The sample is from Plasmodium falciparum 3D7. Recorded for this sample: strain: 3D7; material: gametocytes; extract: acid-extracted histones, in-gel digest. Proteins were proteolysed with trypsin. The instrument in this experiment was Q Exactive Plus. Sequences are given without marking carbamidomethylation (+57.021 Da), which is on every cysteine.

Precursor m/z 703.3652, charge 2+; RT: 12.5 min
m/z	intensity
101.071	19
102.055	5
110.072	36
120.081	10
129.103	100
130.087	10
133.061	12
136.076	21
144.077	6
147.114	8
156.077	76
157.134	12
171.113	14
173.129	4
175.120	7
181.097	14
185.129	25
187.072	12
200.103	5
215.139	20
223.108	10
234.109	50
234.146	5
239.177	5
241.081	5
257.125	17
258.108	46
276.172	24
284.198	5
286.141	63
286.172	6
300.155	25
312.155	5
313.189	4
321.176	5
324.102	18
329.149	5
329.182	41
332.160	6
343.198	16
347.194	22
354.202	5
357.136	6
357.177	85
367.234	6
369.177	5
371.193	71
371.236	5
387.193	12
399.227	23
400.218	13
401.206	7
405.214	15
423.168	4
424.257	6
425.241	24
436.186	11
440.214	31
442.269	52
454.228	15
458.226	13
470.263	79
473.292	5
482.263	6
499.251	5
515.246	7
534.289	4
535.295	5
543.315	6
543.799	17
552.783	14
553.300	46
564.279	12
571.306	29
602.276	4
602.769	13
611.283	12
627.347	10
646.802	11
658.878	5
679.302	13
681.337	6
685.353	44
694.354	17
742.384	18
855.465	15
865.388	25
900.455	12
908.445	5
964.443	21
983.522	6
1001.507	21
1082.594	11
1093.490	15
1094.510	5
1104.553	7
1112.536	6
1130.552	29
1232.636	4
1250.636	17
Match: FKETCIKELTH 99%
Calculated mass: 1404.7071 Da
Precursor mass error: +6.2 ppm
Bond coverage: 7 of 10
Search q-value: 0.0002
Protein match: PhIL1 interacting protein PIP2 (PF3D7_1431100, Q8ILF4)
Residues: 337-347
Taxon: Plasmodium falciparum
Residues the ladder does not order: F1-K2, C5-I6, E8-L9
Peak identities: imm E = 102.055 | imm H = 110.072 | imm F = 120.081 | y(1) = 156.077 | y(2) = 257.125 | b(2) = 276.172 | b(3) = 405.214 | y(4) = 499.251 | y(5) = 627.347 | p-H2O^2+ = 694.354 | y(7) = 900.455 | y(8) = 1001.507 | y(9)-H2O = 1112.536 | y(9) = 1130.552 | b(10)-H2O = 1232.636 | b(10) = 1250.636